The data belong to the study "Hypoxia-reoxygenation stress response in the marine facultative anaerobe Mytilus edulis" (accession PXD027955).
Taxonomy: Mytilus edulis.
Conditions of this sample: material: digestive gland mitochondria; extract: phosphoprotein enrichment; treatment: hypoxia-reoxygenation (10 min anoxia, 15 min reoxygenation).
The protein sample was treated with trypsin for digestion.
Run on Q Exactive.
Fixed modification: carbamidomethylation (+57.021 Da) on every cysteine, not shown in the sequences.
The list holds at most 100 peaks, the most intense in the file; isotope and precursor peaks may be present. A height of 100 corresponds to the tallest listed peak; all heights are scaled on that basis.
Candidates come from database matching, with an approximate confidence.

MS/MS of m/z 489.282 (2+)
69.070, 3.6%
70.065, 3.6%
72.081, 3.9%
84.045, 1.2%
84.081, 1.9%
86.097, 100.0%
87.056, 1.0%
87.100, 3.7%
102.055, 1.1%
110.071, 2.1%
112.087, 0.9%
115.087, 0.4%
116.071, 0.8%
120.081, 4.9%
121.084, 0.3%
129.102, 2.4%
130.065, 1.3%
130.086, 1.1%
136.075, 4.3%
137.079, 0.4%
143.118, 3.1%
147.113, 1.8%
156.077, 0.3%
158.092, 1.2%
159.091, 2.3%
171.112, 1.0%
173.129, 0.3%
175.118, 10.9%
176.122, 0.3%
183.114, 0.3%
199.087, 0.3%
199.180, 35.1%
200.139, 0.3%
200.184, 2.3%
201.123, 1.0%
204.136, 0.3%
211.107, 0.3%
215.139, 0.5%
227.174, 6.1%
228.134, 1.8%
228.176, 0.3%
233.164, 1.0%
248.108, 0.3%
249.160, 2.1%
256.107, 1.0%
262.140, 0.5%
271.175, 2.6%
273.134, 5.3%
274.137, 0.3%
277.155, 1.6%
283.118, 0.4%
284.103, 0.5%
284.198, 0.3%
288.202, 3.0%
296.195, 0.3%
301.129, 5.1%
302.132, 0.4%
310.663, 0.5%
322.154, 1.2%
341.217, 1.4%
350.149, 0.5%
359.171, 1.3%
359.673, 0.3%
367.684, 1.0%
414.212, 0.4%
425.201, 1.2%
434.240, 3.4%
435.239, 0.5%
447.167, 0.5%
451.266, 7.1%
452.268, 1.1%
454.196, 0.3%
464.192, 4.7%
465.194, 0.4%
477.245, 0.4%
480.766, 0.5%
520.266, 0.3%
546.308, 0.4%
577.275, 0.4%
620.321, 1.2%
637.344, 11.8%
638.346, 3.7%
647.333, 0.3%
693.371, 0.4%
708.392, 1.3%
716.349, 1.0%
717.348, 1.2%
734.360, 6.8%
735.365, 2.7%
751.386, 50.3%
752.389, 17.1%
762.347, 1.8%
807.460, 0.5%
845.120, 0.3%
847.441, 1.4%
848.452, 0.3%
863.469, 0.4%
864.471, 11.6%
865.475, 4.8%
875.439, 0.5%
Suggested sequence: IINWYLR
How sure: very strong, 98%
Molecular formula: C48H72N12O10 | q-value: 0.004 | Measured neutral mass: 976.549 Da | Residues the ladder does not order: none
Peak assignments:
| m/z | ion |
|---|---|
| 175.118 | y1 +R |
| 288.202 | y2 +L |
| 451.266 | y3 +Y |
| 637.344 | y4 +W |
| 751.386 | y5 +N |
| 864.471 | y6 +I |
| 227.174 | b2 +II |
| 341.217 | b3 +N |
| 158.092 | y1-NH3 |
| 271.175 | y2-NH3 |
| 434.240 | y3-NH3 |
| 620.321 | y4-NH3 |
| 310.663 | y4-NH3++ |
| 734.360 | y5-NH3 |
| 367.684 | y5-NH3++ |
| 847.441 | y6-NH3 |
| 199.180 | a2 |
| 480.766 | parent-NH3++ |
| 200.139 | internal-IN-CO |
| 228.134 | internal-IN |
| 249.160 | internal-YL-CO |
| 273.134 | internal-NW-CO |
| 277.155 | internal-YL |
| 301.129 | internal-NW |
| 322.154 | internal-WY-CO |
| 350.149 | internal-WY |
| 414.212 | internal-INW |
| 464.192 | internal-NWY |
| 577.275 | internal-INWY |
| 86.097 | imm L/I |
| 87.056 | imm N |
| 112.087 | imm R-NH3 |
| 136.075 | imm Y |
| 159.091 | imm W |
| 87.100 | imm L/I M+1 |
| 137.079 | imm Y M+1 |
| 176.122 | y1 M+1 |
| 200.184 | a2 M+1 |
| 228.176 | b2 M+1 |
| 274.137 | internal-NW-CO M+1 |
| 302.132 | internal-NW M+1 |
| 452.268 | y3 M+1 |
| 465.194 | internal-NWY M+1 |
| 638.346 | y4 M+1 |
| 735.365 | y5-NH3 M+1 |
| 752.389 | y5 M+1 |
| 865.475 | y6 M+1 |